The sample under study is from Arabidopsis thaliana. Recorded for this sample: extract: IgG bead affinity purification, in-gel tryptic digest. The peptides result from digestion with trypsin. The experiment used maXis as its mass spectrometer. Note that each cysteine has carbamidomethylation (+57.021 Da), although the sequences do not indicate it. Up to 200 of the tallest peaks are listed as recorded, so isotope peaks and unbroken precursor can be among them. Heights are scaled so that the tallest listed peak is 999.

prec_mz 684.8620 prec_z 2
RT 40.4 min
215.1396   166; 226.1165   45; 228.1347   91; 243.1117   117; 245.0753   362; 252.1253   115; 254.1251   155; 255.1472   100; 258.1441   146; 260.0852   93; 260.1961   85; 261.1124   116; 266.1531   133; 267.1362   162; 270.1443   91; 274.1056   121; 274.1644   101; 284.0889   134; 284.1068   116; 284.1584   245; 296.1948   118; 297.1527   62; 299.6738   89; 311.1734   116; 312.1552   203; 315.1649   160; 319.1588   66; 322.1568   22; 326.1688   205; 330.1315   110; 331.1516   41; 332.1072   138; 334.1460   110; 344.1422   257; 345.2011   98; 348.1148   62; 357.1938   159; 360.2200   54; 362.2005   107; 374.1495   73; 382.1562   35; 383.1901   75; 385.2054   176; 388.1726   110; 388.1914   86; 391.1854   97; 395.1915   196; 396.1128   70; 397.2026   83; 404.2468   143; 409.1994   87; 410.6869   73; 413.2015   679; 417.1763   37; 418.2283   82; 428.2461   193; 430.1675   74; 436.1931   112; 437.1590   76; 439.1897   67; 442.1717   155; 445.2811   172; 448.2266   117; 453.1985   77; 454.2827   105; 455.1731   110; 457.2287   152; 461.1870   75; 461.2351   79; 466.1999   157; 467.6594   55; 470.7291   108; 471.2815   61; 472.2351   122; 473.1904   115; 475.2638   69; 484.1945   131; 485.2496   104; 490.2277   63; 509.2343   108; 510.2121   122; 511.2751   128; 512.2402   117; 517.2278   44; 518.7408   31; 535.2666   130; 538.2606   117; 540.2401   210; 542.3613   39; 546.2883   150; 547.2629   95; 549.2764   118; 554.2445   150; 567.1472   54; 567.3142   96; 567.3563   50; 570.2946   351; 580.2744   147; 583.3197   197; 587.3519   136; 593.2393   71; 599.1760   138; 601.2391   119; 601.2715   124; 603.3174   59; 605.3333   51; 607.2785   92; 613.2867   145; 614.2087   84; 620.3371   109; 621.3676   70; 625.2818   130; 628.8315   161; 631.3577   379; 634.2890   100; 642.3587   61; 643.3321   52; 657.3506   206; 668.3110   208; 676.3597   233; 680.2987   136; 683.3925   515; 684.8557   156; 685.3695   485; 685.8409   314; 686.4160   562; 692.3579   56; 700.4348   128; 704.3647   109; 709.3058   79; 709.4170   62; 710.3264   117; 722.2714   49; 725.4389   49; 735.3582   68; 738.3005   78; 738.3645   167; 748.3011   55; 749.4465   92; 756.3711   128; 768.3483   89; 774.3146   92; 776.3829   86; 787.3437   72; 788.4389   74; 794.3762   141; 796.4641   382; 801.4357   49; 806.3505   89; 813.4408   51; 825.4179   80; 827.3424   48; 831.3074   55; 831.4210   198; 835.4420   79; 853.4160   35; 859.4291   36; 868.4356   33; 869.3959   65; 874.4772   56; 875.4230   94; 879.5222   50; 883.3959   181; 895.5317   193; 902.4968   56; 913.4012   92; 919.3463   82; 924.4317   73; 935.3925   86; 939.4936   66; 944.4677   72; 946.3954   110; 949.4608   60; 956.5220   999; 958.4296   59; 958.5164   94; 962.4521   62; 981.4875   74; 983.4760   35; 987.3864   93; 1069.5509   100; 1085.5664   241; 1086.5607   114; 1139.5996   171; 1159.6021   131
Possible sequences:
* (+26.02)-EKEPDIWNAIK | fair
Observed mass: 1367.709 Da
Fragment ions: 956.52 y8; 413.20 b3; 631.36 y5; 284.16 b2; 1085.57 y9; 676.36 precursor-17^2; 326.17 int(PDI); 395.19 b3-18; 428.25 y4-17; 385.21 a3; 445.28 y4; 738.36 b6; 267.14 b2-17; 266.15 b2-18; 625.28 b5; 1086.56 y9 iso1; 485.25 int(IWNA); 607.28 b5-18; 260.20 y2; 924.43 b7; 939.49 y8-17